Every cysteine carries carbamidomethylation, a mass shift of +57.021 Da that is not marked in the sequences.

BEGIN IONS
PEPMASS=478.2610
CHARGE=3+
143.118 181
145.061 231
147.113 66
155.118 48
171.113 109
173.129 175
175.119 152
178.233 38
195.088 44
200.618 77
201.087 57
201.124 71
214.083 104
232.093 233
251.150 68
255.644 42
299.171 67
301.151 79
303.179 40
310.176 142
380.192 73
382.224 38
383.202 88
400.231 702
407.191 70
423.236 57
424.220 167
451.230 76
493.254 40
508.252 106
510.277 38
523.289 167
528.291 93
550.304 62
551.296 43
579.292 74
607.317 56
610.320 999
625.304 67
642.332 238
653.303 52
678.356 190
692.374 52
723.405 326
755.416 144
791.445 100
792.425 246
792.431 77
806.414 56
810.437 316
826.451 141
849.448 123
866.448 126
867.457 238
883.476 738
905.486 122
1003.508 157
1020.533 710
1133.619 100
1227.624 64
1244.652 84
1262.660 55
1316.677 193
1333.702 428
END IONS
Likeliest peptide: VAELHGALNQPQR [near certain]
Mods: none | Molecular formula: C61H101N21O19 | Theoretical neutral mass: 1431.7583 Da | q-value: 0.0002 | Precursor neutral mass: 1431.761 Da
Peak annotations:
m/z 143.12: a2
m/z 171.11: b2
m/z 175.12: y1
m/z 195.09: HG internal
m/z 200.62: y3²⁺
m/z 201.09: AE internal
m/z 251.15: LH internal
m/z 299.17: ALN internal
m/z 303.18: y2
m/z 380.19: ELH internal
m/z 383.20: y3-NH3
m/z 400.23: y3
m/z 451.23: AELH internal
m/z 510.28: y4-H2O
m/z 528.29: y4
m/z 550.30: b5
m/z 607.32: b6
m/z 625.30: y5-NH3
m/z 642.33: y5
m/z 678.36: b7
m/z 755.42: y6
m/z 791.45: b8
m/z 826.45: y7
m/z 866.45: y8-NH3
m/z 883.48: y8
m/z 905.49: b9
m/z 1003.51: y9-NH3
m/z 1020.53: y9
m/z 1133.62: y10
m/z 1244.65: y11-H2O
m/z 1262.66: y11
m/z 1316.68: y12-NH3
m/z 1333.70: y12

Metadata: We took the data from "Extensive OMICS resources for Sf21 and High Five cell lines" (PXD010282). The study covers Spodoptera frugiperda and Trichoplusia ni. Recorded for this sample: strain: High Five; material: cells; extract: tryptic peptides, high pH reversed-phase prefractionated; method: MaxQuant Andromeda peak list, HCD FTMS. Enzyme: trypsin. Peaks come from MaxQuant's processed lists, in which most multiply charged fragments are given as 1+.